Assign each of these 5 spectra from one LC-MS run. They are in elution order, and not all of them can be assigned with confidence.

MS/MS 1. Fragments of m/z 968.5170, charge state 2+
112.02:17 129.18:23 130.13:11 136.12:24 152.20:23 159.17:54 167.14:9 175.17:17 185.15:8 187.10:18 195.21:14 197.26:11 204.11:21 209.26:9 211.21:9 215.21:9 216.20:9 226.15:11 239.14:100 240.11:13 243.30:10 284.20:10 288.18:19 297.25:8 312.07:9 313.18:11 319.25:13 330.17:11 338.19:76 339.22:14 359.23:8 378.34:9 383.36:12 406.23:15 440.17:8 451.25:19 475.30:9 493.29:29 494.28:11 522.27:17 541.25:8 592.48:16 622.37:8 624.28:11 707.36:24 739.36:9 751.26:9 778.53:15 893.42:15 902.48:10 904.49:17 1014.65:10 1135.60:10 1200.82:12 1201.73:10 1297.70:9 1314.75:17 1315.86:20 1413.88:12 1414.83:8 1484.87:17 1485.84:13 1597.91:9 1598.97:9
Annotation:
mz,ion
136.12,imm Y
175.17,y1
211.21,a2
239.14,b2
288.18,y2
338.19,b3
359.23,y3
451.25,b4
522.27,b5
624.28,y5
707.36,y12^2 or a7
904.49,b9-17
1014.65,y8
1314.75,y11
1413.88,y12
1414.83,y12 M+1
1484.87,y13
1485.84,y13 M+1
1597.91,y14
1598.97,y14 M+1
Interpretation: THVLAVNGEIYNHQALR at M+1 (prob. 98%)
Modifications: none
Share of listed intensity explained: 42%
Precursor neutral mass: 1935.019 Da (M+1 peak)

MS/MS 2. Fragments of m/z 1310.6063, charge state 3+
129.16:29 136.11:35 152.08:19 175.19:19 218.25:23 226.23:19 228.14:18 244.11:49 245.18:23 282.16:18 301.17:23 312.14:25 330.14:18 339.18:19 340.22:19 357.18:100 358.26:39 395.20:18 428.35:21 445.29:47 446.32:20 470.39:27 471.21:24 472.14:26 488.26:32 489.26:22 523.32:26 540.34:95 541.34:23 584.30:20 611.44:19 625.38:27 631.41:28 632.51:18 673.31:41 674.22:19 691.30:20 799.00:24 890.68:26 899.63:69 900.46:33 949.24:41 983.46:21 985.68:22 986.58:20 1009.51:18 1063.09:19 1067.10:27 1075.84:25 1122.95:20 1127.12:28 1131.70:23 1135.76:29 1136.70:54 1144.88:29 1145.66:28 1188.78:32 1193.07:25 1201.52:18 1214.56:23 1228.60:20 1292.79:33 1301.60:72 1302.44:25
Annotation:
mz,ion
136.11,imm Y
175.19,y1
523.32,y5-17
540.34,y5
541.34,y5 M+1
625.38,b10^2
673.31,b6
674.22,b6 M+1
799.00,b13^2
899.63,b15^2
949.24,b16^2
983.46,b8
1063.09,b18^2
1127.12,b19^2
1214.56,b32^3
Interpretation: TREGNDFYHEMTDSNVIDKVSLVYGQM[+15.9949]NEPPGNR at M+1 (prob. 80%); alternatively another sequence or form (prob. 20%)
Precursor neutral mass: 3928.797 Da (M+1 peak)

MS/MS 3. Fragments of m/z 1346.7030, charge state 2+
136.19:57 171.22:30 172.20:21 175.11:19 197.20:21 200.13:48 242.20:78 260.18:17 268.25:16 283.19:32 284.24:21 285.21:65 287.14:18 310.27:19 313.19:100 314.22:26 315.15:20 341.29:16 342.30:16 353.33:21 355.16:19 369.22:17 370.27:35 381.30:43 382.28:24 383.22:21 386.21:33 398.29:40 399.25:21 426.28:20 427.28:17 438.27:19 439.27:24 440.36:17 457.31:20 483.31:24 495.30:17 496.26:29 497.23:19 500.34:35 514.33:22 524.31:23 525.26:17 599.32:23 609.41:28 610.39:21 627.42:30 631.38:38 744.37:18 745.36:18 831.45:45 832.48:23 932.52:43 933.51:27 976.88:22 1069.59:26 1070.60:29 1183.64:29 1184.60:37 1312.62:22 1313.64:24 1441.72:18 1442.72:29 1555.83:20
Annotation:
mz,ion
171.22,b2
175.11,y1
242.20,b3
285.21,a4
313.19,b4
369.22,y4-17
386.21,y4
426.28,b5
483.31,b6
500.34,y5
599.32,a8
609.41,b8-18
627.42,b8
631.38,y6
744.37,y7
831.45,y8
832.48,y8 M+1
932.52,y9
933.51,y9 M+1
1069.59,y10
1183.64,y11
1312.62,y12
1441.72,y13
Interpretation: IGAAIGSGIGGLGLIEENHTSLMNGGPR at M+1 (prob. 90%); alternatively IGAAIGSGIGGLGLIEEN[+0.9840]HTSLMNGGPR (prob. 10%)
Modifications: none
Share of listed intensity explained: 44%
Precursor neutral mass: 2691.391 Da (M+1 peak)

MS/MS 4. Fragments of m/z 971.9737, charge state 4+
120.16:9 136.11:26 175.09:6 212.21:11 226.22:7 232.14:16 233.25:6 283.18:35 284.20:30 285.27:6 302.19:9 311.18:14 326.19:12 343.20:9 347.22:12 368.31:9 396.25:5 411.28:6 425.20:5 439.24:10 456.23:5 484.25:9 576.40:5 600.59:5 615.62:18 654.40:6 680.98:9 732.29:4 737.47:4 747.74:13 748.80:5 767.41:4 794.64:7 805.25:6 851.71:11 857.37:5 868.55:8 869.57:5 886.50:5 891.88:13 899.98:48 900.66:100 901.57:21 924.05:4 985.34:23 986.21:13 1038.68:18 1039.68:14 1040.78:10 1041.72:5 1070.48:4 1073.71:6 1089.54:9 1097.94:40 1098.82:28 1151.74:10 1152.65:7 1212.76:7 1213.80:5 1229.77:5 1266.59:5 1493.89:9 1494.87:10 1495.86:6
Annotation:
mz,ion
120.16,imm F
136.11,imm Y
175.09,y1
283.18,a2
311.18,b2
425.20,b3
615.62,y11^2
680.98,y12^2
737.47,y13^2
767.41,y7-18
794.64,y14^2
851.71,y15^2
868.55,b8-18
869.57,b8-18 M+1
886.50,b8
899.98,y16^2
985.34,y18^2
1070.48,b10
1097.94,y20^2
1212.76,y11-17
1213.80,y11-17 M+1
1229.77,y11
Interpretation: YFNPVGAHPSGDM[+15.9949]GEDPQGIPNNLMPYIAQVAVGRR at M+1 (prob. 80%); alternatively another sequence or form (prob. 20%)
Precursor neutral mass: 3883.866 Da (M+1 peak)

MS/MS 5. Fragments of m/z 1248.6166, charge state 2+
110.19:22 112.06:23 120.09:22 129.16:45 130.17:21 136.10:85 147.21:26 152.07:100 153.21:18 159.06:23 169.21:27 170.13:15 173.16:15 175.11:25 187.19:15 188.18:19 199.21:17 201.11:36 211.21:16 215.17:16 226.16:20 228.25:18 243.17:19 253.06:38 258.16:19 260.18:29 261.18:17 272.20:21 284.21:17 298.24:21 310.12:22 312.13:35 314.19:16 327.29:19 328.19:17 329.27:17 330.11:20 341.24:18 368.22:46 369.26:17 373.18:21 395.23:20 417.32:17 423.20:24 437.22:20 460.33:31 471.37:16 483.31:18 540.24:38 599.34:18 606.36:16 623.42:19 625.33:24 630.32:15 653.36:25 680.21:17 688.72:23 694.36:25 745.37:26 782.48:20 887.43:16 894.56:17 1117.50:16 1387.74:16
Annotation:
mz,ion
110.19,imm H
129.16,y1-18
136.10,imm Y
147.21,y1
243.17,y2-17
260.18,y2
368.22,b3
373.18,y3
460.33,y4
483.31,b4
540.24,b5
606.36,y5-17
623.42,y5
625.33,a6
653.36,b6
694.36,y6
745.37,b13^2
782.48,b7
894.56,y8
1117.50,b10
Interpretation: MVHN[+0.9840]GIEYGDMQLIAEAYSLLK (prob. 95%)
Modifications: deamidation on N4
Precursor mass error: +4.4 ppm
Share of listed intensity explained: 37%
Precursor neutral mass: 2495.219 Da

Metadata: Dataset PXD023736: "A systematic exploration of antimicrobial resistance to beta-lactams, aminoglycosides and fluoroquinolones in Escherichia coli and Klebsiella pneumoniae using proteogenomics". Species: Escherichia coli. Clinical Escherichia coli and Klebsiella pneumoniae isolates were profiled by whole genome sequencing, broth microdilution susceptibility testing and shotgun proteomics to see which antimicrobial resistance proteins can be detected by LC-MS/MS and explain resistance to beta-lactams, aminoglycosides and fluoroquinolones. Protein abundances, including porins, were compared between resistant and susceptible isolates. The sample: material: cell pellet; medium: Mueller-Hinton II broth; time: overnight culture. Proteolysis was carried out with trypsin. Spectra were acquired by HCD fragmentation; the instrument was Orbitrap Fusion Lumos. Low-resolution MS/MS; allow 0.5 m/z on fragment masses.